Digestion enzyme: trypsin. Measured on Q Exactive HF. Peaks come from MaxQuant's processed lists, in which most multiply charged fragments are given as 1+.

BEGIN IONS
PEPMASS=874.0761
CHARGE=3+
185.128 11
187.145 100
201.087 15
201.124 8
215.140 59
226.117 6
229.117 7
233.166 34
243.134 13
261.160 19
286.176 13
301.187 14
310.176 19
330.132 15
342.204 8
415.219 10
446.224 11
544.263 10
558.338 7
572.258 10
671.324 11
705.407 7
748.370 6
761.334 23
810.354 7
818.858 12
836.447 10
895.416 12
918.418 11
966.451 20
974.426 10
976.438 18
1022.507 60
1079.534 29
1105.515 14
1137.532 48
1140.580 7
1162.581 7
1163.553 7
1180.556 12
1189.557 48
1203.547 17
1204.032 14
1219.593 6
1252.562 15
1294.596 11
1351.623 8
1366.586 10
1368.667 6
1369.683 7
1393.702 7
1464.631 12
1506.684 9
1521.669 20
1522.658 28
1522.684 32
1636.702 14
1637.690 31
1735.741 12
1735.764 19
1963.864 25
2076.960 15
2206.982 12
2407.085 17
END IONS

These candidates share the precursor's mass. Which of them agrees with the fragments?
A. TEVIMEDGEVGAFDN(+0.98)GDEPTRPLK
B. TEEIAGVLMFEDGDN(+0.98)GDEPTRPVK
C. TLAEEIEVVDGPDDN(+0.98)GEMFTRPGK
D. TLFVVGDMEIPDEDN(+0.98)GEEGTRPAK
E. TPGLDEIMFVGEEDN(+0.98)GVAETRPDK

TLAEEIEVVDGPDDN(+0.98)GEMFTRPGK, option C. Matches (b and y ions) = 0 for A, 2 for B, 21 for C, 2 for D and 1 for E.

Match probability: 0.99
Interpreted peaks: {"301.187": "y(3)", "558.338": "y(5)", "705.407": "y(6)", "836.447": "y(7)", "1022.507": "y(9)", "1137.532": "y(10)", "1252.562": "y(11)", "1464.631": "y(13)", "1521.669": "y(14)", "761.334": "y(14)^2+", "1636.702": "y(15)", "818.858": "y(15)^2+", "1735.764": "y(16)", "1963.864": "y(18)", "2076.960": "y(19)", "1203.547": "y(22)^2+", "215.140": "b(2)", "286.176": "b(3)", "415.219": "b(4)", "544.263": "b(5)", "1368.667": "b(13)", "187.145": "a(2)", "185.128": "internal LA", "201.087": "internal AE", "201.124": "internal EV-28", "229.117": "internal EV", "243.134": "internal EI", "330.132": "internal AEE", "342.204": "internal IEV", "1369.683": "b(13) isotope", "1522.684": "y(14) isotope"}